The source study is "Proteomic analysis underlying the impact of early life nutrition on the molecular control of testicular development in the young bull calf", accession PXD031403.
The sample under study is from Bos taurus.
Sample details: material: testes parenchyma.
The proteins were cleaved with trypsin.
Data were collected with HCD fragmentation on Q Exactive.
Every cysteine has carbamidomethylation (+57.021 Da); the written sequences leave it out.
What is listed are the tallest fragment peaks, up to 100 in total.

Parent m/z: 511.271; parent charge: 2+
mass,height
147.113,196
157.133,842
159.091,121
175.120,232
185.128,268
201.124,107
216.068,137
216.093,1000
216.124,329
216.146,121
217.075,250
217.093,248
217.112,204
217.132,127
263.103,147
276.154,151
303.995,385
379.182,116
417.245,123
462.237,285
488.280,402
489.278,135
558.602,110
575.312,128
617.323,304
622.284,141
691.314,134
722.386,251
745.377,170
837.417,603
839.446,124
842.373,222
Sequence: ALDFLWEK
Estimated probability: 99%
Calculated monoisotopic mass: 1020.5280 Da | Share of listed intensity explained: 35% | Backbone bonds with an ion: 6 of 7 | Organism: Bos taurus | Neutral mass: 1020.527 Da
Fragment matches: y1 = 147.113, a2 = 157.133, imm. W = 159.091, b2 = 185.128, y2 = 276.154, y3 = 462.237, y4 = 575.312, y5 = 722.386, y6 = 837.417